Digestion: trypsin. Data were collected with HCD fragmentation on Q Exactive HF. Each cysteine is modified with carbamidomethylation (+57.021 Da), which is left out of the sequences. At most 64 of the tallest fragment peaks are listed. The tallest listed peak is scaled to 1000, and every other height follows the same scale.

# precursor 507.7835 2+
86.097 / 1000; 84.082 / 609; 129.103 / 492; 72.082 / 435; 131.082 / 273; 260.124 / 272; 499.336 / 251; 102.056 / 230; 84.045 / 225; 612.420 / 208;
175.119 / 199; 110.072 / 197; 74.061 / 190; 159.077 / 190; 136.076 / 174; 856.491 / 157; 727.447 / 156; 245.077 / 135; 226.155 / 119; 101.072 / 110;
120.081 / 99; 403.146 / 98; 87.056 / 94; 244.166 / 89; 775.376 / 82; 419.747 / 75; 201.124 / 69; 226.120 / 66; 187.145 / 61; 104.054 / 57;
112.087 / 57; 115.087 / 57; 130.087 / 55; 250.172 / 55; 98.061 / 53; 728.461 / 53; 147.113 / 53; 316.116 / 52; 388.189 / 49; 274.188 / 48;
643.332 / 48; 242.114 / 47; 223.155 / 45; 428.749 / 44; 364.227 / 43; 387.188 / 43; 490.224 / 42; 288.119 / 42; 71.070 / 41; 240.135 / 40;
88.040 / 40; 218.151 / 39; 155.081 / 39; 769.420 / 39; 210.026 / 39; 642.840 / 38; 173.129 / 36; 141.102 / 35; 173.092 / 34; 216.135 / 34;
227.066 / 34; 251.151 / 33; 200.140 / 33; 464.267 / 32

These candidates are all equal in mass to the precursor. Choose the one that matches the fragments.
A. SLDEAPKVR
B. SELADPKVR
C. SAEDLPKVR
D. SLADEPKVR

The answer is C.

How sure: 99%
Assigned peaks: 86.097 (imm L/I), 84.082 (imm K-NH3), 72.082 (imm V), 131.082 (a2+), 260.124 (a3+), 499.336 (y4+), 102.056 (imm E), 84.045 (imm E-H2O), 612.420 (y5+), 175.119 (y1+), 159.077 (b2+), 856.491 (y7+), 727.447 (y6+), 245.077 (internal-ED), 226.155 (internal-PK), 403.146 (b4+), 419.747 (y7-H2O++), 112.087 (imm R-NH3), 250.172 (y4++), 316.116 (internal-AED), 274.188 (y2+), 428.749 (y7++), 364.227 (y6++), 288.119 (b3+), 88.040 (imm D), 227.066 (internal-ED-H2O), 464.267 (y8++)